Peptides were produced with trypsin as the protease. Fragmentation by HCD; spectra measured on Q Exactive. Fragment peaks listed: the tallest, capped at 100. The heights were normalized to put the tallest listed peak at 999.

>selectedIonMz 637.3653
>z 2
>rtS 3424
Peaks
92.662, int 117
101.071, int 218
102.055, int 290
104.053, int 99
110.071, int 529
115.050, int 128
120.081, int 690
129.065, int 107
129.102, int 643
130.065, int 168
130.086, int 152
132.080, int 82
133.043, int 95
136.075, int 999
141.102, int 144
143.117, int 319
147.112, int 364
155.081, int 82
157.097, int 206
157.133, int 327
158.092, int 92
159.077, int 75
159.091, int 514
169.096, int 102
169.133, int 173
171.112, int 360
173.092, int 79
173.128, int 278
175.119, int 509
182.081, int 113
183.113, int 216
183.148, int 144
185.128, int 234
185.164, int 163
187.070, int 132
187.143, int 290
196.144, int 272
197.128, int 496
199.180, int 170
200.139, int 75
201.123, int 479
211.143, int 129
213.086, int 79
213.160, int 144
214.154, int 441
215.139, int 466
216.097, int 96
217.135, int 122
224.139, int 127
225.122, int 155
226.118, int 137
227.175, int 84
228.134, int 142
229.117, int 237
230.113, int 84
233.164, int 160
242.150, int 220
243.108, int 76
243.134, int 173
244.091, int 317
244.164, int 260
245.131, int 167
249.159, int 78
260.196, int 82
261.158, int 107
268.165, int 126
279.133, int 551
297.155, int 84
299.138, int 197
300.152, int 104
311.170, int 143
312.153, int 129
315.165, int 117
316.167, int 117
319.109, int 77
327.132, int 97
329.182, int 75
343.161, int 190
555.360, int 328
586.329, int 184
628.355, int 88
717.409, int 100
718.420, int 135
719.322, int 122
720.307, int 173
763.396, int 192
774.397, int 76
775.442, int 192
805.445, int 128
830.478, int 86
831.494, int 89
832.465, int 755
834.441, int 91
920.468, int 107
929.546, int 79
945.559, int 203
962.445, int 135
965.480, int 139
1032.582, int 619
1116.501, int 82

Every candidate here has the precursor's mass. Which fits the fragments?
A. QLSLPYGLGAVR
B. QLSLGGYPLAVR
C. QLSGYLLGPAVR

B

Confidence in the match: very high
Fragment matches:
y1 175.119
y5 555.360
y6 718.420
y7 775.442
y8 832.465
y9 945.559
y10 1032.582
b2 242.150
b3 329.182
y1-NH3 158.092
b2-H2O 224.139
b2-NH3 225.122
b3-H2O 311.170
b3-NH3 312.153
a1 101.071
a2 214.154
precursor-H2O++ 628.355
int(LGG) 228.134
int(SLGG) 315.165
immonium Y 136.075